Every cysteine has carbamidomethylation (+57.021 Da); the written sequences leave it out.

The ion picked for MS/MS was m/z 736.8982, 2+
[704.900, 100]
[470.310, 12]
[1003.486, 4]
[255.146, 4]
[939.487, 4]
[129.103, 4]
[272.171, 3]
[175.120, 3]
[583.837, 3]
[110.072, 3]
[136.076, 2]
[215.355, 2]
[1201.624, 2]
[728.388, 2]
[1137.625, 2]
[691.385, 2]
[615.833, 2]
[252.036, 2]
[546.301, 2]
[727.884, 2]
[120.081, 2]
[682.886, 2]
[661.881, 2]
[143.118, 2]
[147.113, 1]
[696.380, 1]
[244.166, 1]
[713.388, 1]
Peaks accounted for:
precursor-CH4SO++ 704.900
y4 470.310
b8 1003.486
y2-NH3 255.146
b8-CH4SO 939.487
y2 272.171
y1 175.120
y10-CH4SO++ 583.837
b10 1201.624
precursor-NH3++ 728.388
b10-CH4SO 1137.625
y10++ 615.833
precursor-H2O++ 727.884
y6 713.388
Potential peptides:
  IEM(ox)TLRQDVVPR (very likely, 90%)
PTMs: oxidation on M3; Elemental formula: C62H109N19O20S; Calculated mass: 1471.7817 Da; Precursor error: +0.1 ppm; Bond coverage: 5 of 11; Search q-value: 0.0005; Protein's organism: Ectocarpus siliculosus; Neutral mass: 1471.782 Da

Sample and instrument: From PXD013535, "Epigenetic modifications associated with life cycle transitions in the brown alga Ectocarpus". Sample origin: Ectocarpus siliculosus. Sample details: strain: Ec32; material: histones from isolated nuclei; extract: acid-extracted histones, SDS-PAGE gel band, protease digest. Proteolysis: trypsin. Spectra were acquired by HCD fragmentation; the instrument was Q Exactive HF-X.